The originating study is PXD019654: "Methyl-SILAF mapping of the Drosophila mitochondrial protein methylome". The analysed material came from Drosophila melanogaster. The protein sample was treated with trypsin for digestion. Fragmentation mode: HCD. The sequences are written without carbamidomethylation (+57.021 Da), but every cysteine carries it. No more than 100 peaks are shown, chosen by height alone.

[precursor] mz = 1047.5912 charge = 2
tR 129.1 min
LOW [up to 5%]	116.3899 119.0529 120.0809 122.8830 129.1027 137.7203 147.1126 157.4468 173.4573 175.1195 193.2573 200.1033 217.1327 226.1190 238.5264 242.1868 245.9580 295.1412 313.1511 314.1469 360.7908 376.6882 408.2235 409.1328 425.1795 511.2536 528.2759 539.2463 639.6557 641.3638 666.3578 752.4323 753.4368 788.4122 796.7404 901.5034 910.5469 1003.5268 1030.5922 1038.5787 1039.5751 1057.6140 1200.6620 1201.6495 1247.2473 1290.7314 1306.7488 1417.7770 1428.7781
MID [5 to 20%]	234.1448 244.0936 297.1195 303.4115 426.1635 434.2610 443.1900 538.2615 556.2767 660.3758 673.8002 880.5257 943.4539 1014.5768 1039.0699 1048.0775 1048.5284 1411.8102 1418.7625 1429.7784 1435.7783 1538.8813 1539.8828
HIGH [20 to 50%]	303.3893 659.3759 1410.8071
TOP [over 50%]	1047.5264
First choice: QANEIKPLWLLEPQSISK 99%
PTMs: none
Elemental formula: C96H156N24O28
Precursor mass error: +7.5 ppm
Share of listed intensity explained: 51%
Bond coverage: 13 of 17
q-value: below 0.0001
Source protein: Heat shock protein 75 kDa, mitochondrial (Trap1, A1Z6L9)
Protein positions: 279-296
Observed mass: 2093.168 Da
Order taken from the database: Q1-A2, P7-L8, P13-Q14, S15-I16
Assignments:
y1-H2O+ 129.1027
y1+ 147.1126
b2+ 200.1033
internal-PQ 226.1190
y2+ 234.1448
internal-IK 242.1868
internal-NE 244.0936
internal-PQS-H2O 295.1412
b3-NH3+ 297.1195
internal-PQS 313.1511
b3+ 314.1469
b4-H2O+ 425.1795
b4-NH3+ 426.1635
y4+ 434.2610
b4+ 443.1900
a5+ 528.2759
b5-H2O+ 538.2615
b5-NH3+ 539.2463
b5+ 556.2767
y6-H2O+ 641.3638
y6+ 659.3759
y6+ M+1 660.3758
b6-H2O+ 666.3578
internal-PLWLLE 752.4323
internal-PLWLLE M+1 753.4368
y7+ 788.4122
y8+ 901.5034
y9+ 1014.5768
precursor-H2O++ 1038.5787
precursor-NH3++ 1039.0699
precursor-NH3++ M+1 1039.5751
y10+ 1200.6620
b11+ 1306.7488
y12+ 1410.8071
y12+ M+1 1411.8102
b12-H2O+ 1417.7770
b12-NH3+ 1418.7625
b12+ 1435.7783
y13+ 1538.8813
y13+ M+1 1539.8828